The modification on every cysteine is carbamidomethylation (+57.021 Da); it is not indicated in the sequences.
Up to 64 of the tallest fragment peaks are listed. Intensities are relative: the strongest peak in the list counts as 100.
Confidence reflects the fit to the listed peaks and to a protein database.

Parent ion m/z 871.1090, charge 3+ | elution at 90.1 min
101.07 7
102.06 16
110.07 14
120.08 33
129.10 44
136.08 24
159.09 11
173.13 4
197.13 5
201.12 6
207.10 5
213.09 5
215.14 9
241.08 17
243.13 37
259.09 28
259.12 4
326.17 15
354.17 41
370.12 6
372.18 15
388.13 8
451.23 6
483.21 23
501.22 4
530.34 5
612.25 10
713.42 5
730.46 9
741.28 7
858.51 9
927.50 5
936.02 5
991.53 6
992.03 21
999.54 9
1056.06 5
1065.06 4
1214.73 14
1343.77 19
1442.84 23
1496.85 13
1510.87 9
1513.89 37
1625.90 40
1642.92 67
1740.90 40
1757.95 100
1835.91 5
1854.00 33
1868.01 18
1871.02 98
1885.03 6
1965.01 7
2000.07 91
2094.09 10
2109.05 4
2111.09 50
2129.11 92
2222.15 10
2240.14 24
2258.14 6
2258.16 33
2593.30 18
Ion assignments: y4 530.34; y6 730.46; y7 858.51; y10 1214.73; y11 1343.77; y12 1442.84; y13 1513.89; y14 1642.92; y15 1757.95; y16 1871.02; y16 2+ 936.02; y17 2000.07; y18 2129.11; y18 2+ 1065.06; y19 2258.16; b2 241.08; b3 354.17; b4 483.21; b5 612.25; y13-NH3 1496.85; y14-NH3 1625.90; y16-NH3 1854.00; y16-NH3 2+ 927.50; y17-H2O 2+ 991.53; y17-NH3 2+ 992.03; y18-H2O 2111.09; y18-H2O 2+ 1056.06; y19-H2O 2240.14; a2 213.09; a3 326.17; int SL-CO 173.13; int SL 201.12; int EL-CO 215.14; int EL 243.13; int EE 259.09; int EEE-H2O 370.12; int ELE 372.18; int EEE 388.13; int ELEE 501.22; Imm-Q 101.07; Imm-E 102.06
ID: (pyro)-QELEEELDEAVERSLQSILRKN, 99%
Mods: cyclisation to pyroglutamate on the N-terminus; Molecular formula: C110H183N31O42; Calculated mass: 2610.3137 Da; Species: Mus musculus; Precursor neutral mass: 2610.305 Da

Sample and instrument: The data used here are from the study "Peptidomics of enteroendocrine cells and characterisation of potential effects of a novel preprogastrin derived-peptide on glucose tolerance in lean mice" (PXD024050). Sampled organism(s): Mus musculus. Was there a digestion step? No, the peptides were measured without protease treatment. The mass spectrometer was Q Exactive.